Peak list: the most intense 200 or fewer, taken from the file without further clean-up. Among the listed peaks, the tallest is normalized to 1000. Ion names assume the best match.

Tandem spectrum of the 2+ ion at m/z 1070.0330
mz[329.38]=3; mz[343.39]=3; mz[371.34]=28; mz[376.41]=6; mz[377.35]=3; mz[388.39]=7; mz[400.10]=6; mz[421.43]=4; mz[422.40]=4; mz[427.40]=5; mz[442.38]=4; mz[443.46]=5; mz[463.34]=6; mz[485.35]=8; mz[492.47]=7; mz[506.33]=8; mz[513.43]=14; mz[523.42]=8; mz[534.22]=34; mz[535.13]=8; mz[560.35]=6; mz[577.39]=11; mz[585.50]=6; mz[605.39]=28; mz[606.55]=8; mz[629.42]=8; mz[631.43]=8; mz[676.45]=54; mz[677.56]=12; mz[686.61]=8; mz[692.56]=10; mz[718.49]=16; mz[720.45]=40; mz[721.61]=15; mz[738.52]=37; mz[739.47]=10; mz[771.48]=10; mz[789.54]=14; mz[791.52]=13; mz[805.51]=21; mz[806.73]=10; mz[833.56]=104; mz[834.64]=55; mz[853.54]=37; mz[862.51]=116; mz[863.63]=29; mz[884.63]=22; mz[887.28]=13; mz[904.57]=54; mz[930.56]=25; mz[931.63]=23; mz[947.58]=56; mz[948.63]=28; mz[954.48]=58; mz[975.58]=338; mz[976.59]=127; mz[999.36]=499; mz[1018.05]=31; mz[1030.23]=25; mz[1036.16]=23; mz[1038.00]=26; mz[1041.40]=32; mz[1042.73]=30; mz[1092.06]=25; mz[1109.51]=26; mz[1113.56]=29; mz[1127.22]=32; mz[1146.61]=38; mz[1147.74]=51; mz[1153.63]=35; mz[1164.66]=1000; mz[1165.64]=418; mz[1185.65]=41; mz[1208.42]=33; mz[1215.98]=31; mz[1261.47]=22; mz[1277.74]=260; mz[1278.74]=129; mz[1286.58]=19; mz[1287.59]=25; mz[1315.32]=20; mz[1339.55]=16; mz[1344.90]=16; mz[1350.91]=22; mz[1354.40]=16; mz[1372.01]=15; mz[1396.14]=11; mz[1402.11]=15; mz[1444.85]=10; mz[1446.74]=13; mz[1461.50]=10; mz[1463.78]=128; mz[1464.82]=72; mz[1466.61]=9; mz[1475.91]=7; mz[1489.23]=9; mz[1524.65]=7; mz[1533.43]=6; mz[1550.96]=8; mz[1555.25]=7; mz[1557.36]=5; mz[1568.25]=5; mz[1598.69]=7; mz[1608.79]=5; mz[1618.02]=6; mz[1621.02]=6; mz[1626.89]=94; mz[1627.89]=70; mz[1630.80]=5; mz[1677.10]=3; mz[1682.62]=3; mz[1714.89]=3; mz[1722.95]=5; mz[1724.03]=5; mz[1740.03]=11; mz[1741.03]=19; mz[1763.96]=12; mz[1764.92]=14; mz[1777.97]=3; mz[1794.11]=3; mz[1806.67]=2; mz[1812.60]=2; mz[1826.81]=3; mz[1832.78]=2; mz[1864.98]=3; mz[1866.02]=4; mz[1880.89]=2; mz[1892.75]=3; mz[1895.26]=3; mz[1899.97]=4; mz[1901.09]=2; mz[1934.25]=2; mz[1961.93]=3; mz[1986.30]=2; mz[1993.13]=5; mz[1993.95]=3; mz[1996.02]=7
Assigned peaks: 738.52 [y(6)] | 853.54 [y(7)] | 954.48 [y(8)] | 1164.66 [y(10)] | 1277.74 [y(11)] | 1463.78 [y(12)] | 1626.89 [y(13)] | 999.36 [y(16)(2+)] | 676.45 [b(6)] | 862.51 [b(7)] | 975.58 [b(8)] | 1185.65 [b(10)] | 720.45 [y(6)-18] | 1146.61 [y(10)-18] | 1147.74 [y(10)-17] | 947.58 [a(8)] | 677.56 [b(6) iso1] | 721.61 [y(6)-18 iso1] | 739.47 [y(6) iso1] | 863.63 [b(7) iso1] | 976.59 [b(8) iso1] | 1165.64 [y(10) iso1] | 1278.74 [y(11) iso1] | 1464.82 [y(12) iso1] | 1627.89 [y(13) iso1]
First choice: AAPC[Carbamidomethyl]IYWLPLTDSQFTQK
Confidence: 99%
Share of listed intensity explained: 71% | Bonds covered: 8 of 17 | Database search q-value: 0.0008 | Protein match: Apoptotic chromatin condensation inducer 1 (ACIN1, A0A8V0XM45) | Measured neutral mass: 2138.051 Da | Order not fixed by the main ion series: P3-I5, P9-L10, S13-K18

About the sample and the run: The sample was prepared from Gallus gallus. enzyme=trypsin. Data were collected on LTQ Orbitrap Velos. MS2 resolution: low (0.5 m/z tolerance).